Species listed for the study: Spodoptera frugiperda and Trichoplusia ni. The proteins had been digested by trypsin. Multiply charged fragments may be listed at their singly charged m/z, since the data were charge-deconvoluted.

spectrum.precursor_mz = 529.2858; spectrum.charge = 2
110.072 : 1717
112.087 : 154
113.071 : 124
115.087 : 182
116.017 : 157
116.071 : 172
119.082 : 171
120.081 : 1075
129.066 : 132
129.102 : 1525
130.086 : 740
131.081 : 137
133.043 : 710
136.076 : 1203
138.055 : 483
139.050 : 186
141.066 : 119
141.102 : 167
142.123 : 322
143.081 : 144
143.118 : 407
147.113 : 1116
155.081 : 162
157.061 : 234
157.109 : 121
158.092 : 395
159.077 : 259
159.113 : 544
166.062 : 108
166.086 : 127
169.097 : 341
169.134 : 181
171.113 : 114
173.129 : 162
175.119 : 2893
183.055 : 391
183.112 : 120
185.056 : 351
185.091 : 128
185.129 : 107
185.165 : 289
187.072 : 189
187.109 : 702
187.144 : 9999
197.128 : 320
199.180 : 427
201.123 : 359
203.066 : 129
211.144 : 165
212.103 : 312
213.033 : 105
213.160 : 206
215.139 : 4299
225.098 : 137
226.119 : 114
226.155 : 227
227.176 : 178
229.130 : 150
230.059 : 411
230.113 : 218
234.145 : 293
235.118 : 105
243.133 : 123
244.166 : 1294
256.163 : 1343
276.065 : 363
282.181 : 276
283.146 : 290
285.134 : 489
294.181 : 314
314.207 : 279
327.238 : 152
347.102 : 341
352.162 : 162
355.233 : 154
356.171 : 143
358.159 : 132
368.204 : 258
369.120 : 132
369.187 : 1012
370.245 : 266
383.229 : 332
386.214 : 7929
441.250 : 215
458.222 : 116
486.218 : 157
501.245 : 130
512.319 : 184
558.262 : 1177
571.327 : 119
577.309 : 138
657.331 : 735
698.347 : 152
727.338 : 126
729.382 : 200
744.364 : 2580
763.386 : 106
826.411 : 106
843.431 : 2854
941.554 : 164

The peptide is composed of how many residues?
10 amino acid residues.

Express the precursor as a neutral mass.
1056.557 Da, where the mass equals 2 times (m/z − 1.00728).

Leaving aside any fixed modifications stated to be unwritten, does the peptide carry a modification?
None.

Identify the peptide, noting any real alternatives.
{"TIVSVGDPNR": 0.99}

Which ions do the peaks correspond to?
a2: 187.144
y3: 386.214
b2: 215.139
y1: 175.119
y8: 843.431
y7: 744.364
y5: 558.262
y3-NH3: 369.187
y6: 657.331
internal VS: 187.109
internal VS-CO: 159.113
y1-NH3: 158.092
internal VS-H2O: 169.097
b4-H2O: 383.229
b2-H2O: 197.128
internal PN: 212.103
internal IV-CO: 185.165
b3: 314.207
y3-H2O: 368.204
internal IV: 213.160
imm(R-NH3): 112.087
y4: 501.245
y7-NH3: 727.338
y1-H2O: 157.109
y8-NH3: 826.411

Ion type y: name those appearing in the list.
y1, y3, y4, y5, y6, y7 and y8.

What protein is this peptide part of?
non-specific serine/threonine protein kinase (LOC118262202, A0A9R0CU19, Spodoptera frugiperda), residues 304 to 313 (other genes whose proteins hold it: 2).